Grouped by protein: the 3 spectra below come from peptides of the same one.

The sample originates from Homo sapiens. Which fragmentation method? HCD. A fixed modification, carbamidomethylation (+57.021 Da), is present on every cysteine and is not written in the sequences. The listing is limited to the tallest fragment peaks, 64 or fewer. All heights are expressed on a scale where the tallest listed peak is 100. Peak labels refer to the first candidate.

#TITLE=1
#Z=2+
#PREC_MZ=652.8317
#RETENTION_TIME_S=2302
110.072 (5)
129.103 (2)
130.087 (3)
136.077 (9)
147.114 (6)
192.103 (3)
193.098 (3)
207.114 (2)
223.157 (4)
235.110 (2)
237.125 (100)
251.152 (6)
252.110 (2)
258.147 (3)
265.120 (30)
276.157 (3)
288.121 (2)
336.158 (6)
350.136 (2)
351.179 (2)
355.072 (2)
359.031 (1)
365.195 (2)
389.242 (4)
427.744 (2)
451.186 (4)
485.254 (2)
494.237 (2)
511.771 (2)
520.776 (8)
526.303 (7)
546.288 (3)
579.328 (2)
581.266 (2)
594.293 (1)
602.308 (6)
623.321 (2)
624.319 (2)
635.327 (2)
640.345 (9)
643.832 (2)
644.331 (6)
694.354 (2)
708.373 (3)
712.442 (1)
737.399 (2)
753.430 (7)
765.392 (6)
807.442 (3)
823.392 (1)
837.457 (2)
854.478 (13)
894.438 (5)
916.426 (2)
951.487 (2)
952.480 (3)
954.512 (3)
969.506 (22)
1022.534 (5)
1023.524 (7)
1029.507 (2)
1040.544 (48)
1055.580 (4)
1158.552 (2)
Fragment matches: a2 (237.125), y9 (1040.544), b2 (265.120), y8 (969.506), y7 (854.478), immonium Y (136.077), y5 (640.345), y9 2+ (520.776), y6 (753.430), y4 (526.303), y9-NH3 (1023.524), y10 2+ (602.308), y1 (147.114), b3 (336.158), HL internal (251.152), y9-H2O (1022.534), immonium H (110.072), y3 (389.242), HL-CO internal (223.157), b4 (451.186), y2 (276.157), y2-H2O (258.147), y8-NH3 (952.480), y1-NH3 (130.087), YA-CO internal (207.114), LNH internal (365.195), b10 (1158.552), y1-H2O (129.103), y9-H2O 2+ (511.771), y8-H2O (951.487), precursor-H2O 2+ (643.832), y7 2+ (427.744), b8 (916.426), y5-NH3 (623.321), y8 2+ (485.254), YA internal (235.110), NH internal (252.110), ADT internal (288.121), NHLE internal (494.237), YAD internal (350.136), b9 (1029.507), y7-NH3 (837.457)
Peptide call: TYADTLNHLEK
Confidence: 99%

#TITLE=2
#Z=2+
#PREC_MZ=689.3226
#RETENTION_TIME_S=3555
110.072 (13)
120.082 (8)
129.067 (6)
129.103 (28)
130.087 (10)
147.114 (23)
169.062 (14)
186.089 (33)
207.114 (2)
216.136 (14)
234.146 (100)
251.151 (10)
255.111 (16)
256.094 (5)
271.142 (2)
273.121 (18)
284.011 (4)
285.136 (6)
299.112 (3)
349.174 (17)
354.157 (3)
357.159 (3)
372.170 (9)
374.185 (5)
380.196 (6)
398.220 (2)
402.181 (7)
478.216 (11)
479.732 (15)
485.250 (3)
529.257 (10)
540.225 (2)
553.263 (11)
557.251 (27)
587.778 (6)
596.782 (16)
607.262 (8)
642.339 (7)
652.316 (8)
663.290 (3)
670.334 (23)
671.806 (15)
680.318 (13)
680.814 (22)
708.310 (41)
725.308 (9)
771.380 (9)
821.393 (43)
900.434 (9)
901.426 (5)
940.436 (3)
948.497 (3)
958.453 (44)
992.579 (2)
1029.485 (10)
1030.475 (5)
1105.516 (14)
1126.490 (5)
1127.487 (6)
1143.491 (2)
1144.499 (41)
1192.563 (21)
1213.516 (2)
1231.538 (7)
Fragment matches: y2 (234.146), y8 (958.453), y7 (821.393), b10 (1144.499), y6 (708.310), b2 (186.089), y1-H2O (129.103), b5 (557.251), y1 (147.114), b6 (670.334), precursor-NH3 2+ (680.814), y10 (1192.563), b3 (273.121), y3 (349.174), b3-H2O (255.111), y10 2+ (596.782), y8 2+ (479.732), b2-NH3 (169.062), y2-H2O (216.136), y9 (1105.516), precursor-H2O 2+ (680.318), immonium H (110.072), y9 2+ (553.263), y4 (478.216), HL internal (251.151), a5 (529.257), y1-NH3 (130.087), b7 (771.380), SFH internal (372.170), b8 (900.434), y5 (607.262), immonium F (120.082), b11 (1231.538), a6 (642.339), b4-H2O (402.181), FH internal (285.136), y10-H2O 2+ (587.778), b10-H2O 13C (1127.487), b10-H2O (1126.490), b3-NH3 (256.094), y8-H2O (940.436), SFH-H2O internal (354.157), b5-NH3 (540.225), b11-H2O (1213.516), FHL internal (398.220)
Peptide call: GQSFHLTEEDSK
Confidence: 99%

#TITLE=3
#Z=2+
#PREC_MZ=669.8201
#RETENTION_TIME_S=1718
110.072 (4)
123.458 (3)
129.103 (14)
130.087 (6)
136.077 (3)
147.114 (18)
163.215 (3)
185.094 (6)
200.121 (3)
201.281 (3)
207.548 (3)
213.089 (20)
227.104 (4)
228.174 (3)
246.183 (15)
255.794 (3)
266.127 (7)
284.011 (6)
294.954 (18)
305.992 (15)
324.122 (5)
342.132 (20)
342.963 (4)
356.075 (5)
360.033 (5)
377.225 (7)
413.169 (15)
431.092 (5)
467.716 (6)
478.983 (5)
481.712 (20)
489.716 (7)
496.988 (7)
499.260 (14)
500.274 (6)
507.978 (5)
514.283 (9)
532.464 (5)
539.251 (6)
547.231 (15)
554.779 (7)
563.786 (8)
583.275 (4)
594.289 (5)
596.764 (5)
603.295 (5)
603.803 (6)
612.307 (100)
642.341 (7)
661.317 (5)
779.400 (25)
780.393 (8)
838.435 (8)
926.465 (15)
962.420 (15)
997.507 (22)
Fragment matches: y10 2+ (612.307), y6 (779.400), y8 (997.507), b2 (213.089), b8 2+ (481.712), b3 (342.132), y1 (147.114), b4 (413.169), y7 (926.465), b9 2+ (547.231), b8 (962.420), y2 (246.183), y1-H2O (129.103), y8 2+ (499.260), y4 (514.283), y9 2+ (563.786), y5 (642.341), HQ internal (266.127), y3 (377.225), y9-H2O 2+ (554.779), a2 (185.094), y10-NH3 2+ (603.803), y1-NH3 (130.087), precursor-NH3 2+ (661.317), y10-H2O 2+ (603.295), b10 2+ (596.764), b3-H2O (324.122), immonium H (110.072), PE internal (227.104), y2-H2O (228.174)
Peptide call: DPEAFHQHMVK
Confidence: 99%

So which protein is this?
NBAS subunit of NRZ tethering complex (NBAS, A2RRP1).